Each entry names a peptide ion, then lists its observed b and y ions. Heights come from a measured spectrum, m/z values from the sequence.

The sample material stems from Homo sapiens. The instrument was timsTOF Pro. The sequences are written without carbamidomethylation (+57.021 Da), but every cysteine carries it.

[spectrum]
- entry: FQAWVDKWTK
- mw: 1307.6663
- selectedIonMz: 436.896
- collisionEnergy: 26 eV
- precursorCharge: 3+
248.16:45 y2
276.13:69 b2
347.17:39 b3
434.24:96 y3
481.76:54 y7^2
517.28:28 y8^2
531.26:30 b8^2
533.25:30 b4
562.33:36 y4
677.36:64 y5
776.43:100 y6
962.51:26 y7
1033.55:5 y8

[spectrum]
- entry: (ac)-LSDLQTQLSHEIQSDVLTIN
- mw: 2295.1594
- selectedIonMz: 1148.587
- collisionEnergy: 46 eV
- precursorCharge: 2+
347.19:100 y3
358.16:34 b3
460.28:48 y4
471.24:20 b4
559.34:30 y5
599.30:39 b5
700.35:8 b6
761.40:8 y7
889.46:51 y8
941.49:33 b8
1165.58:16 b10
1294.63:73 b11
1407.71:24 b12
1535.77:34 b13

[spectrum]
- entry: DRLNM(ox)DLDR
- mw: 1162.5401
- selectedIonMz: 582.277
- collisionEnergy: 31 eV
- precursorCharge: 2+
272.14:100 b2
385.22:79 b3
403.23:75 y3
499.26:8 b4
518.26:40 y4
646.30:58 b5
761.32:57 b6
779.34:39 y6
892.42:40 y7
989.44:41 b8

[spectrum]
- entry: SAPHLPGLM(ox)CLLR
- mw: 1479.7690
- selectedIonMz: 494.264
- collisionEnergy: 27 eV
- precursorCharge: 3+
393.19:100 b4
401.29:15 y3
506.27:42 b5
561.32:86 y4
603.32:60 b6
660.35:99 b7
661.86:90 y11^2
708.35:77 y5
773.43:66 b8

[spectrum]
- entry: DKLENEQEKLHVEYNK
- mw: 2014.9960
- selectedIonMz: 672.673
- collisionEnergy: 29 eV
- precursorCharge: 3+
244.13:52 b2
395.20:96 y6^2
486.26:52 b4
553.26:57 y4
614.31:72 b10^2
652.33:26 y5
729.34:47 b6
765.88:46 y12^2
789.39:54 y6
796.90:65 b13^2
830.40:100 y13^2
878.43:49 b14^2
886.94:58 y14^2
1030.57:10 y8

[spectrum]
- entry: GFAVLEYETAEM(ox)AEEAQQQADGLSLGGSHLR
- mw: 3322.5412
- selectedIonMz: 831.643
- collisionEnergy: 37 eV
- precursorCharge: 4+
276.13:87 b3
288.20:29 y2
370.21:59 y7^2
375.20:57 b4
425.26:34 y3
488.29:71 b5
498.78:82 y10^2
512.29:13 y4
556.30:16 y11^2
569.32:26 y5
591.81:76 y12^2
617.33:32 b6
626.34:83 y6
655.84:54 y13^2
719.87:42 y14^2
739.42:61 y7
780.39:86 b7
783.90:71 y15^2
819.42:62 y16^2
826.45:80 y8
883.94:62 y17^2
909.44:60 b8
948.46:52 y18^2
983.98:68 y19^2
996.56:52 y10
1010.48:43 b9
1057.50:54 y20^2
1081.52:24 b10
1111.59:53 y11
1122.02:43 y21^2
1157.54:100 y22^2
1182.62:26 y12
1208.06:47 y23^2
1310.68:66 y13
1438.74:64 y14

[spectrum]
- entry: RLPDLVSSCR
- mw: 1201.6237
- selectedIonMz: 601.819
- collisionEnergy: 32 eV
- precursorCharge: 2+
270.19:41 b2
335.15:33 y2
422.18:21 y3
482.27:100 b4
509.21:29 y4
595.36:78 b5
608.28:7 y5
694.42:36 b6
721.37:95 y6
781.46:53 b7
836.39:40 y7
868.49:23 b8
933.45:22 y8
1028.52:30 b9
1046.53:12 y9

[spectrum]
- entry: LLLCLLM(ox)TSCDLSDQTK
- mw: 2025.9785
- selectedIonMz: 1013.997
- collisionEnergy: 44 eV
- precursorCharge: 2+
227.18:33 b2
340.26:50 b3
491.25:52 y4
500.29:100 b4
578.28:89 y5
613.37:68 b5
691.36:47 y6
806.39:49 y7
873.49:67 b7
966.42:48 y8
974.54:58 b8
1053.45:42 y9
1154.50:43 y10
1301.53:43 y11

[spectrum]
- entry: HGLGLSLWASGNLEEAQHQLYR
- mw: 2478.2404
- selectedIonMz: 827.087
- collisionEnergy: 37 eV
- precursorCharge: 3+
432.74:100 b8^2
451.27:40 y3
478.28:41 b5
565.31:29 b6
579.32:59 y4
597.31:49 b12^2
643.83:51 y10^2
653.85:34 b13^2
678.39:30 b7
716.38:47 y5
772.88:32 y13^2
808.39:28 y14^2
844.44:25 y6
864.47:40 b8
901.43:15 y15^2
915.48:24 y7
935.51:25 b9
1001.49:34 y17^2
1015.00:47 b19^2
1022.54:14 b10
1044.52:8 y8
1071.54:47 b20^2
1079.56:14 b11
1086.55:43 y19^2
1143.09:25 y20^2
1171.60:43 y21^2
1173.56:31 y9
1193.61:14 b12
1306.69:35 b13
1615.78:19 y14

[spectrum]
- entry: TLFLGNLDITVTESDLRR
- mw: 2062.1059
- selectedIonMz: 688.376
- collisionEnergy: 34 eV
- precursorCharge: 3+
215.14:65 b2
362.21:37 b3
444.30:64 y3
475.29:12 b4
538.79:29 y9^2
595.33:52 y10^2
646.36:65 b6
646.36:11 y5
652.84:37 y11^2
709.39:30 y12^2
759.44:29 b7
766.41:98 y13^2
775.41:13 y6
794.92:78 y14^2
851.46:100 y15^2
876.45:11 y7
924.99:93 y16^2
975.52:22 y8
981.54:18 y17^2
987.55:29 b9
1076.57:25 y9

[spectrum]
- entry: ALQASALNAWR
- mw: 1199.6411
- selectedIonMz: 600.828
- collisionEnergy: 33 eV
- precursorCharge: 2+
313.19:60 b3
361.20:42 y2
384.22:26 b4
432.24:51 y3
542.29:31 b6
546.28:35 y4
659.36:36 y5
730.40:76 y6
817.43:46 y7
888.47:100 y8
1016.53:53 y9

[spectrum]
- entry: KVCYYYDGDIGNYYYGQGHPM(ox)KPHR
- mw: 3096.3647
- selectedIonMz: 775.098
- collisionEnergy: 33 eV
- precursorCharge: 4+
388.20:9 b3
391.21:49 y6^2
409.23:38 y3
551.26:26 b4
580.79:63 y10^2
582.74:93 b9^2
662.32:62 y11^2
667.79:52 b11^2
714.33:40 b5
743.85:100 y12^2
781.41:43 y6
825.39:43 y13^2
877.39:20 b6
882.41:23 y14^2
910.92:45 y15^2
918.47:8 y7
992.42:32 b7
1024.97:20 y17^2
1053.48:37 y18^2
1090.46:43 b18^2
1111.00:34 y19^2
1164.47:60 b9
1448.62:17 b12